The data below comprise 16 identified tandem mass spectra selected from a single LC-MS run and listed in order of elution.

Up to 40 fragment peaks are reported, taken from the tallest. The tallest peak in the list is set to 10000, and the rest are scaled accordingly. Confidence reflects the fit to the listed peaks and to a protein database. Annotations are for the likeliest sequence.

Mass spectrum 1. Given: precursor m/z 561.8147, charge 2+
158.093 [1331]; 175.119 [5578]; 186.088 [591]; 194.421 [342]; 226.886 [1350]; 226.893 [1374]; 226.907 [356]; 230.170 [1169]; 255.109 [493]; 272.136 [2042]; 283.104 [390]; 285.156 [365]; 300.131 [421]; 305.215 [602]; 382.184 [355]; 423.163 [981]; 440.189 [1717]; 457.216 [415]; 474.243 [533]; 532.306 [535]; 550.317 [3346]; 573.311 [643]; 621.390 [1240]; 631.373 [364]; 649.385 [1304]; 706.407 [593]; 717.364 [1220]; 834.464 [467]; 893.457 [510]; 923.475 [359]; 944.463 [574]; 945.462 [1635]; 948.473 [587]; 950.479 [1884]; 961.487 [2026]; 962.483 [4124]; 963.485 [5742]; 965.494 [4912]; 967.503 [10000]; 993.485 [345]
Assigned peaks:
175.119	y1 +R
474.243	y4 +GQN
573.311	y5 +V
717.364	y7 +GS
550.317	b3 +[TMTpro]-TGS
649.385	b4 +V
706.407	b5 +G
834.464	b6 +Q
158.093	y1-NH3
272.136	y2-NH3
457.216	y4-NH3
532.306	b3-H2O
631.373	b4-H2O
621.390	a4
285.156	internal-VGQ
300.131	internal-GQN
305.215	tag ion
Best match: [TMTpro]-TGSVGQNR, probability 0.99
Modifications: a TMTpro tag on the N-terminus; Mass error: +3.1 ppm; Share of listed intensity explained: 33%

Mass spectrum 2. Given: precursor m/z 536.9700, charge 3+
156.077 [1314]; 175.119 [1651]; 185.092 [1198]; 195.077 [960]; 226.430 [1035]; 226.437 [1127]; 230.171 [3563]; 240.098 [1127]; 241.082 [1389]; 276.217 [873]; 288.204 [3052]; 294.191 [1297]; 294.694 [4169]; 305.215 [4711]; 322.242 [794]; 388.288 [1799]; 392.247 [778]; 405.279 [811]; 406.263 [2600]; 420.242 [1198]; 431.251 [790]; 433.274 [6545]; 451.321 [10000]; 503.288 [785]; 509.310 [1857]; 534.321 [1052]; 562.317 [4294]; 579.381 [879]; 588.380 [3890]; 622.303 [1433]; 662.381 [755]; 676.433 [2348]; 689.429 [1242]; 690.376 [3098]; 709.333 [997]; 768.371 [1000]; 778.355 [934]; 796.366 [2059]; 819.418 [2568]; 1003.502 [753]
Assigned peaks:
451.321	y1 +K[TMTpro]
588.380	y2 +H
294.694	y2^2+
689.429	y3 +T
433.274	b1 +[TMTpro]-Q
562.317	b2 +E
690.376	b3 +Q
819.418	b4 +E
1003.502	b6-H2O
405.279	a1
534.321	a2
662.381	a3
305.215	tag ion
Best match: [TMTpro]-QEQETTHK[TMTpro], probability 0.99
Modifications: a TMTpro tag on the N-terminus and a TMTpro tag on K8; Mass error: +7.3 ppm; Share of listed intensity explained: 53%; Taxon: Rattus norvegicus

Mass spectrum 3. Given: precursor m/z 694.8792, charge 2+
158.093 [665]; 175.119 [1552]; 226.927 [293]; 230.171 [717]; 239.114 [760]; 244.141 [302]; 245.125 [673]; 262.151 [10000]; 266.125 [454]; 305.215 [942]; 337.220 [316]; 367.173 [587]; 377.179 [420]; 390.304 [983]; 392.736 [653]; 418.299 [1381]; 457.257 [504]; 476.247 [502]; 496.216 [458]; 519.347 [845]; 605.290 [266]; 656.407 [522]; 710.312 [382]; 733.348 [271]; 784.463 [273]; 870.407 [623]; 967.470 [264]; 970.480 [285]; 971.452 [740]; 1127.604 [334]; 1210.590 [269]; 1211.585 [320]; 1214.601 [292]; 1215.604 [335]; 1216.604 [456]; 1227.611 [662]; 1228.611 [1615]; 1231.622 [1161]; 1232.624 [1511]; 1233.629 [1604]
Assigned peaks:
175.119	y1 +R
262.151	y2 +S
377.179	y3 +D
476.247	y4 +V
605.290	y5 +E
733.348	y6 +Q
870.407	y7 +H
971.452	y8 +T
418.299	b1 +[TMTpro]-I
519.347	b2 +T
656.407	b3 +H
784.463	b4 +Q
392.736	b4^2+
457.257	b5^2+ +E
1127.604	b7 +VD
158.093	y1-NH3
244.141	y2-H2O
245.125	y2-NH3
390.304	a1
239.114	internal-TH
266.125	internal-HQ
367.173	internal-THQ
496.216	internal-THQE
305.215	tag ion
Best match: [TMTpro]-ITHQEVDSR, probability 0.99
Modifications: a TMTpro tag on the N-terminus; Mass error: +4.2 ppm; Share of listed intensity explained: 70%; Taxon: Rattus norvegicus

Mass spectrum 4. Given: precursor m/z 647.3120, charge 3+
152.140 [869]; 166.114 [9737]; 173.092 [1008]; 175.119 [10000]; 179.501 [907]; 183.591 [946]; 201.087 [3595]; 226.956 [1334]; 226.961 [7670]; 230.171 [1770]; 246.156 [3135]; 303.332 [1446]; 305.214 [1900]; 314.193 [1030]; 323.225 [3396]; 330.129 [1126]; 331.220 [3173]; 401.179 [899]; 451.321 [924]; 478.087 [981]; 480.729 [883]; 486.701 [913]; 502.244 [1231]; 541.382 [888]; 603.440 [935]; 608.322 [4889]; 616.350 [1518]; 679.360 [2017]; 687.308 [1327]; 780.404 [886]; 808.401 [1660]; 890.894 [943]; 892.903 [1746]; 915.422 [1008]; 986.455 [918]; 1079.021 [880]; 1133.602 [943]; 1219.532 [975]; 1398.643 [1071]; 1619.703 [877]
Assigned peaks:
175.119	y1 +R
331.220	y2 +R
166.114	y2^2+
502.244	y8^2+
608.322	b3 +[TMTpro]-SSE
679.360	b4 +A
808.401	b5 +E
314.193	y2-NH3
687.308	y5-NH3
915.422	y7-NH3
986.455	y8-NH3
780.404	a5
173.092	internal-EA-CO
201.087	internal-EA
330.129	internal-EAE
401.179	internal-EDR
305.214	tag ion
Best match: [TMTpro]-SSEAEEAEVEEDRR, probability 0.90
Modifications: a TMTpro tag on the N-terminus; Mass error: +2.6 ppm; Share of listed intensity explained: 56%; Taxon: Rattus norvegicus

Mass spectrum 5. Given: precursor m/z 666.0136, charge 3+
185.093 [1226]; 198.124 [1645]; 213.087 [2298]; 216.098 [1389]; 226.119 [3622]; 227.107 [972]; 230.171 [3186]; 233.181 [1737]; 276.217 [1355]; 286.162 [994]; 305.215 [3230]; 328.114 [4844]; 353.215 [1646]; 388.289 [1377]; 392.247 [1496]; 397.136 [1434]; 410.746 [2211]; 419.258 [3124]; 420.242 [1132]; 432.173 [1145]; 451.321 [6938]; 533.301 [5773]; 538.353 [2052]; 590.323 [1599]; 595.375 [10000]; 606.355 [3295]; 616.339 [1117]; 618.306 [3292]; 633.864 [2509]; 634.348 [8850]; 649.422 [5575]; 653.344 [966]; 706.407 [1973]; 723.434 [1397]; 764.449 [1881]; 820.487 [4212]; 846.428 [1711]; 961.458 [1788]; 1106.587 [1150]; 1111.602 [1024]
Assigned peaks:
451.321	y1 +K[TMTpro]
538.353	y2 +S
595.375	y3 +G
723.434	y4 +Q
820.487	y5 +P
410.746	y5^2+
419.258	b1 +[TMTpro]-N
533.301	b2 +N
634.348	b3 +T
846.428	b5 +PD
961.458	b6 +D
706.407	y4-NH3
353.215	y4-H2O^2+
616.339	b3-H2O
606.355	a3
185.093	internal-PD-CO
198.124	internal-QP-CO
213.087	internal-PD
216.098	internal-NT
226.119	internal-QP
328.114	internal-PDD
305.215	tag ion
Best match: [TMTpro]-NNTPDDSQPQGSK[TMTpro], probability 0.99
Modifications: a TMTpro tag on the N-terminus and a TMTpro tag on K13; Mass error: +1.8 ppm; Share of listed intensity explained: 69%; Taxon: Rattus norvegicus

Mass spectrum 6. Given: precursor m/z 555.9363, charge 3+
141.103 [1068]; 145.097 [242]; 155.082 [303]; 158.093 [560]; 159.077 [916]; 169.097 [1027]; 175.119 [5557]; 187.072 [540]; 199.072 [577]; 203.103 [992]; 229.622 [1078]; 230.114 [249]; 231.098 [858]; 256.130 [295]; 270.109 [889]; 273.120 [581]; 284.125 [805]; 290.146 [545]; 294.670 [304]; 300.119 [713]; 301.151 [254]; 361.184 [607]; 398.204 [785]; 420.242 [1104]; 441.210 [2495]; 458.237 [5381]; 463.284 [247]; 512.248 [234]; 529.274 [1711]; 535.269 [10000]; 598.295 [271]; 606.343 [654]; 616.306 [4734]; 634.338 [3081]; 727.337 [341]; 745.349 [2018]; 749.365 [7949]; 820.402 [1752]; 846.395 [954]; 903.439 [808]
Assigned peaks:
175.119	y1 +R
290.146	y2 +D
361.184	y3 +A
458.237	y4 +P
229.622	y4^2+
529.274	y5 +A
616.306	y6 +S
745.349	y7 +E
846.395	y8 +T
420.242	b1 +[TMTpro]-D
535.269	b2 +D
634.338	b3 +V
749.365	b4 +D
820.402	b5 +A
158.093	y1-NH3
273.120	y2-NH3
441.210	y4-NH3
512.248	y5-NH3
598.295	y6-H2O
727.337	y7-H2O
903.439	b6-H2O
606.343	a3
141.103	internal-AP-CO
159.077	internal-SA
169.097	internal-AP
187.072	internal-DA
203.103	internal-TE-CO
231.098	internal-TE
256.130	internal-SAP
284.125	internal-PAD
Best match: [TMTpro]-DDVDATESAPADR, probability 0.99
Modifications: a TMTpro tag on the N-terminus; Mass error: +3.4 ppm; Share of listed intensity explained: 93%

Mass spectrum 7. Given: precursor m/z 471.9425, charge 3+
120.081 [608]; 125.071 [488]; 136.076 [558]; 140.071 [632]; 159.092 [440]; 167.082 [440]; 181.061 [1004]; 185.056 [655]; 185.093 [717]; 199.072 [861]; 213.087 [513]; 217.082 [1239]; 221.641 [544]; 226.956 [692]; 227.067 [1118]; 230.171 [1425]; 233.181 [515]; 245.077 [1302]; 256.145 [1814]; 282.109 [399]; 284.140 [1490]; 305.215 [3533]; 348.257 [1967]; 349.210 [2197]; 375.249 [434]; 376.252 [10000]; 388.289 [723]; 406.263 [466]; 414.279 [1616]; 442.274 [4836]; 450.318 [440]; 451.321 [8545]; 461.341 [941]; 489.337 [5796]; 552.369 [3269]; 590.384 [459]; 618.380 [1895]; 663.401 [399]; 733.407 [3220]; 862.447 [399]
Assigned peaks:
451.321	y1 +K[TMTpro]
552.369	y2 +T
376.252	b1 +[TMTpro]-A
489.337	b2 +L
618.380	b3 +E
733.407	b4 +D
862.447	b5 +E
663.401	y3-H2O
348.257	a1
461.341	a2
590.384	a3
217.082	internal-ED-CO
227.067	internal-ED-H2O
245.077	internal-ED
305.215	tag ion
Best match: [TMTpro]-ALEDETK[TMTpro], probability 0.98
Modifications: a TMTpro tag on the N-terminus and a TMTpro tag on K7; Mass error: +3.4 ppm; Share of listed intensity explained: 64%; Taxon: Rattus norvegicus

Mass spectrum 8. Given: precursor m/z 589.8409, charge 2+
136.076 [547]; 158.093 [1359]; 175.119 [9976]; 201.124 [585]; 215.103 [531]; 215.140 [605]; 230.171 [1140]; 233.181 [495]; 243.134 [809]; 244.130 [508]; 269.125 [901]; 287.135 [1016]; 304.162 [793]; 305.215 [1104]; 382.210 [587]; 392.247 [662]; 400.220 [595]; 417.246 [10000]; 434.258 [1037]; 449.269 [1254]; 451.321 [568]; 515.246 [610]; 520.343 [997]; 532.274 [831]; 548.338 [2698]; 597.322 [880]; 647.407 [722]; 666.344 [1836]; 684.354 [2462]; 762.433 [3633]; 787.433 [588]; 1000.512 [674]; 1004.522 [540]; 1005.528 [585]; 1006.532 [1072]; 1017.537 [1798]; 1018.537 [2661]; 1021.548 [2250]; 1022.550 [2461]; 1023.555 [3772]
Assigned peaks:
175.119	y1 +R
304.162	y2 +E
417.246	y3 +L
532.274	y4 +D
787.433	y7 +GVV
392.247	b1 +[TMTpro]-S
449.269	b2 +G
548.338	b3 +V
647.407	b4 +V
762.433	b5 +D
158.093	y1-NH3
287.135	y2-NH3
400.220	y3-NH3
515.246	y4-NH3
520.343	a3
215.103	internal-VD
215.140	internal-LE-CO
243.134	internal-LE
305.215	tag ion
Best match: [TMTpro]-SGVVDLER, probability 0.99
Modifications: a TMTpro tag on the N-terminus; Mass error: +3.8 ppm; Share of listed intensity explained: 59%

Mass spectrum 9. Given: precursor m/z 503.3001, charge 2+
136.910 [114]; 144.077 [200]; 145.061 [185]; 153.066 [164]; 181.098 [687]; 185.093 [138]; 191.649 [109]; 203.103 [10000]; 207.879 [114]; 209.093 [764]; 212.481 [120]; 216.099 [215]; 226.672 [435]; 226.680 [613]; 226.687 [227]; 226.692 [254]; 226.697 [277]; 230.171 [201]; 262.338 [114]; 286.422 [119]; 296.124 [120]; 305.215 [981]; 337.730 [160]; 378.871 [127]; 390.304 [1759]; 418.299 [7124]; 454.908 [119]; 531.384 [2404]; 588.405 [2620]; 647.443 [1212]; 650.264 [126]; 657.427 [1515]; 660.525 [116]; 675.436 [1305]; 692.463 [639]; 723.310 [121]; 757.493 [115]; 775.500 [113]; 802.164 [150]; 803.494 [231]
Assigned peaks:
203.103	y2 +PS
418.299	b1 +[TMTpro]-L
531.384	b2 +L
588.405	b3 +G
675.436	b4 +S
803.494	b5 +Q
185.093	y2-H2O
657.427	b4-H2O
390.304	a1
647.443	a4
775.500	a5
145.061	internal-GS
216.099	internal-SQ
305.215	tag ion
Best match: [TMTpro]-LLGSQPS, probability 0.90
Modifications: a TMTpro tag on the N-terminus; Mass error: +2.9 ppm; Share of listed intensity explained: 83%

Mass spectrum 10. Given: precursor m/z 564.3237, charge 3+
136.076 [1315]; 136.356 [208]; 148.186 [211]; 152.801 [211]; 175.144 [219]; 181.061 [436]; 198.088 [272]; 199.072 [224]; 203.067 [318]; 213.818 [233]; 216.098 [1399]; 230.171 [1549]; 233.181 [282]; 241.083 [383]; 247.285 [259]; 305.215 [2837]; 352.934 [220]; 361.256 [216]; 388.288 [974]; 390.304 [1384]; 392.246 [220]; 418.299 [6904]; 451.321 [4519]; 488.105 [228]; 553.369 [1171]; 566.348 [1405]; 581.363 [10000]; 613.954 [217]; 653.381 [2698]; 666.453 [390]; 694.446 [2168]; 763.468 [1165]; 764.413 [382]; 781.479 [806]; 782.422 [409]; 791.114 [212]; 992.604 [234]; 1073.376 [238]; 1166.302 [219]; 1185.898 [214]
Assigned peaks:
451.321	y1 +K[TMTpro]
566.348	y2 +D
653.381	y3 +S
782.422	y4 +E
418.299	b1 +[TMTpro]-L
581.363	b2 +Y
694.446	b3 +I
781.479	b4 +S
764.413	y4-H2O
763.468	b4-H2O
390.304	a1
553.369	a2
666.453	a3
198.088	internal-SQ-H2O
203.067	internal-SD
216.098	internal-SQ
136.076	immonium Y
305.215	tag ion
Best match: [TMTpro]-LYISQESDK[TMTpro], probability 0.99
Modifications: a TMTpro tag on the N-terminus and a TMTpro tag on K9; Mass error: +3.4 ppm; Share of listed intensity explained: 84%; Taxon: Rattus norvegicus

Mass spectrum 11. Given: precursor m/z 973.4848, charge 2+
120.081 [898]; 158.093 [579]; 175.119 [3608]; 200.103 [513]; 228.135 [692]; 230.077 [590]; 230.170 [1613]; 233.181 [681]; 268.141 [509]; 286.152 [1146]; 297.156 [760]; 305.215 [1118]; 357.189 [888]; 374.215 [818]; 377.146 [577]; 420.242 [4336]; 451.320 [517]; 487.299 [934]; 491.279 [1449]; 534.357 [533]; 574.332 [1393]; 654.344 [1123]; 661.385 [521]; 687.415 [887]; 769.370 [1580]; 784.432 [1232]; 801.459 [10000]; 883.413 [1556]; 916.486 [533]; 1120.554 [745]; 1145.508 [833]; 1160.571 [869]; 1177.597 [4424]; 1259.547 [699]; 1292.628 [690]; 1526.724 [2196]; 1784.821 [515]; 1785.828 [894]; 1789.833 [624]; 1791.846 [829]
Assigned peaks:
175.119	y1 +R
1177.597	y10
1292.628	y11 +D
1526.724	y13 +AY
420.242	b1 +[TMTpro]-D
491.279	b2 +A
654.344	b3 +Y
769.370	b4 +D
883.413	b5 +N
158.093	y1-NH3
1160.571	y10-NH3
230.077	internal-DN
305.215	tag ion
Best match: [TMTpro]-DAYDNVTIDMELSR, probability 0.90
Modifications: a TMTpro tag on the N-terminus; Mass error: +6.5 ppm; Share of listed intensity explained: 44%; Taxon: Rattus norvegicus

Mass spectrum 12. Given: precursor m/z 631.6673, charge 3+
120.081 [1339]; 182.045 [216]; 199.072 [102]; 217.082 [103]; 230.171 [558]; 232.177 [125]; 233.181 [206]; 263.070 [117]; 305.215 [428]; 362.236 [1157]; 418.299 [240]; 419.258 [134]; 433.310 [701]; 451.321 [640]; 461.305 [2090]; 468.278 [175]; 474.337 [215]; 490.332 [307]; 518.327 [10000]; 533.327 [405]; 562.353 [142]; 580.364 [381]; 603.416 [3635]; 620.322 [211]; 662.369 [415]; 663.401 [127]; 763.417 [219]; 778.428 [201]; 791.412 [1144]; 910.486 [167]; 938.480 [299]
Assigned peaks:
451.321	y1 +K[TMTpro]
580.364	y2 +E
418.299	b1 +[TMTpro]-L
533.327	b2 +D
662.369	b3 +E
791.412	b4 +E
938.480	b5 +F
433.310	y1-H2O
562.353	y2-H2O
663.401	y3-CH4SO
778.428	y4-CH4SO
763.417	a4
910.486	a5
120.081	immonium F
305.215	tag ion
Best match: [TMTpro]-LDEEFLDM[Oxidation]EK[TMTpro], probability 0.99
Modifications: a TMTpro tag on the N-terminus, oxidation on M8 and a TMTpro tag on K10; Mass error: +3.5 ppm; Share of listed intensity explained: 26%; Taxon: Rattus norvegicus

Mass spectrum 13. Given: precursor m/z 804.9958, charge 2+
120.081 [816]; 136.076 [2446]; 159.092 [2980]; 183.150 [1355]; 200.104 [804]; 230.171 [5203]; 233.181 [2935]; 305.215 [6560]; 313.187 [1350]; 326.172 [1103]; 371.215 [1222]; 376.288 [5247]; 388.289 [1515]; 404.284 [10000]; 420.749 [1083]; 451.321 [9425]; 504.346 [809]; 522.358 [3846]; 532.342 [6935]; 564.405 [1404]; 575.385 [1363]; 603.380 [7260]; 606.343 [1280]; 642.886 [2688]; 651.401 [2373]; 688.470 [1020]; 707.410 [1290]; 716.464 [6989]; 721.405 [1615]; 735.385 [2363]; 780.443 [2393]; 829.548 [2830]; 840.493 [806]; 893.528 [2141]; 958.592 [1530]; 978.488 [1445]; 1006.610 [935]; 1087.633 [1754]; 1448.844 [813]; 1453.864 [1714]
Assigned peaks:
451.321	y1 +K[TMTpro]
522.358	y2 +A
651.401	y3 +E
780.443	y4 +E
893.528	y5 +L
1006.610	y6 +L
404.284	b1 +[TMTpro]-V
532.342	b2 +Q
603.380	b3 +A
716.464	b4 +L
829.548	b5 +L
958.592	b6 +E
1087.633	b7 +E
376.288	a1
504.346	a2
575.385	a3
688.470	a4
200.104	internal-QA
313.187	internal-QAL
305.215	tag ion
Best match: [TMTpro]-VQALLEEAK[TMTpro], probability 0.98
Modifications: a TMTpro tag on the N-terminus and a TMTpro tag on K9; Mass error: +1.7 ppm; Share of listed intensity explained: 68%; Taxon: Rattus norvegicus

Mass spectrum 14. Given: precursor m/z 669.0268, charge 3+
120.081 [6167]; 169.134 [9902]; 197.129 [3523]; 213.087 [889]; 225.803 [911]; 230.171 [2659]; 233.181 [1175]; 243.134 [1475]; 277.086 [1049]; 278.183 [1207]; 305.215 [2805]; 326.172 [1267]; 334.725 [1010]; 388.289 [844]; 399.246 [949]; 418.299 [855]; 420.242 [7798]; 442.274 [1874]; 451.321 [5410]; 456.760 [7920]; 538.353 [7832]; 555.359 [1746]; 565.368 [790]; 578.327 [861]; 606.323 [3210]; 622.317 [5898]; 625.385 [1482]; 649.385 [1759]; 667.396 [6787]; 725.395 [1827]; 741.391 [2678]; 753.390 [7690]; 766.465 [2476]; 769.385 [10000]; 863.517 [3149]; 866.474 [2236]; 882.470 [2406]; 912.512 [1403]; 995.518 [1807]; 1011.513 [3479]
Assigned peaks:
451.321	y1 +K[TMTpro]
538.353	y2 +S
667.396	y3 +E
766.465	y4 +V
863.517	y5 +P
420.242	b1 +[TMTpro]-D
606.323	b2 +W
753.390	b3 +F
866.474	b4 +I
995.518	b5 +E
649.385	y3-H2O
578.327	a2
725.395	a3
169.134	internal-PV-CO
197.129	internal-PV
243.134	internal-IE
277.086	internal-EM[Oxidation]
326.172	internal-PVE
120.081	immonium F
305.215	tag ion
Best match: [TMTpro]-DWFIEM[Oxidation]PVESK[TMTpro], probability 0.98
Modifications: a TMTpro tag on the N-terminus, oxidation on M6 and a TMTpro tag on K11; Mass error: +3.1 ppm; Share of listed intensity explained: 61%; Taxon: Rattus norvegicus

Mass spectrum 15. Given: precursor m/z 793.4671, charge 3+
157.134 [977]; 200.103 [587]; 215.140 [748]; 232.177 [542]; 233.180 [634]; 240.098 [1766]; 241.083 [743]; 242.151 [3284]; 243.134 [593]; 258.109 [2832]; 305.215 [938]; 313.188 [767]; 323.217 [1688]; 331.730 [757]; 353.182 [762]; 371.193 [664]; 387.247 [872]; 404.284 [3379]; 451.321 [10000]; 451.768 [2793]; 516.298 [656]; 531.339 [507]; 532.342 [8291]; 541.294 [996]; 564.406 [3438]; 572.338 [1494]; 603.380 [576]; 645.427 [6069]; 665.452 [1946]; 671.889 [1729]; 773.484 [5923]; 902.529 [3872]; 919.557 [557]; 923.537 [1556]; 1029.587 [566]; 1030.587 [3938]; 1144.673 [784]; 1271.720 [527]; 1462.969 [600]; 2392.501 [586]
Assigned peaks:
451.321	y1 +K[TMTpro]
564.406	y2 +L
665.452	y3 +T
923.537	y5 +EE
404.284	b1 +[TMTpro]-V
532.342	b2 +Q
645.427	b3 +L
773.484	b4 +Q
902.529	b5 +E
1030.587	b6 +Q
1271.720	b8 +LQ
200.103	internal-QA
215.140	internal-TL
240.098	internal-QE-H2O
242.151	internal-QL
243.134	internal-LE
258.109	internal-QE
313.188	internal-LQA
353.182	internal-LQE-H2O
371.193	internal-LQE
305.215	tag ion
Best match: [TMTpro]-VQLQEQLQALEETLK[TMTpro], probability 0.99
Modifications: a TMTpro tag on the N-terminus and a TMTpro tag on K15; Mass error: +3.4 ppm; Share of listed intensity explained: 77%; Taxon: Rattus norvegicus

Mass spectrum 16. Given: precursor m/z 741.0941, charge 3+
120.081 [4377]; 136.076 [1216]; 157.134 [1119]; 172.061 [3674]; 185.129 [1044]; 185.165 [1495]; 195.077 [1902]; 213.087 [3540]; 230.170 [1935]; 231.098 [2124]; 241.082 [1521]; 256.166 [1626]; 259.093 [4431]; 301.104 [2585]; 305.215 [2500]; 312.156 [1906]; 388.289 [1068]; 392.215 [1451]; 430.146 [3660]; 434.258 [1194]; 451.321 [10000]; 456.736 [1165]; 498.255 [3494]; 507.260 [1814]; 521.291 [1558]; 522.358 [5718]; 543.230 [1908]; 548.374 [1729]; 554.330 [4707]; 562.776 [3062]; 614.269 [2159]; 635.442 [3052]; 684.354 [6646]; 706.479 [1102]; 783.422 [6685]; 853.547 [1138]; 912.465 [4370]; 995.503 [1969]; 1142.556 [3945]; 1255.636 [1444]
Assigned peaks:
451.321	y1 +K[TMTpro]
522.358	y2 +A
635.442	y3 +L
706.479	y4 +A
853.547	y5 +F
434.258	b1 +[TMTpro]-E
521.291	b2 +S
684.354	b3 +Y
783.422	b4 +V
912.465	b5 +E
1142.556	b7 +TE
1255.636	b8 +L
995.503	b6-H2O
157.134	internal-AL-CO
185.129	internal-AL
213.087	internal-ET-H2O
231.098	internal-ET
256.166	internal-ALA
120.081	immonium F
136.076	immonium Y
305.215	tag ion
Best match: [TMTpro]-ESYVETELIFALAK[TMTpro], probability 0.99
Modifications: a TMTpro tag on the N-terminus and a TMTpro tag on K14; Mass error: +3.0 ppm; Share of listed intensity explained: 59%; Taxon: Rattus norvegicus

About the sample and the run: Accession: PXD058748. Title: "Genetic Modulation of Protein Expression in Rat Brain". Sample: Rattus norvegicus. Protease: trypsin. Spectra were acquired by HCD fragmentation; the instrument was Orbitrap Fusion.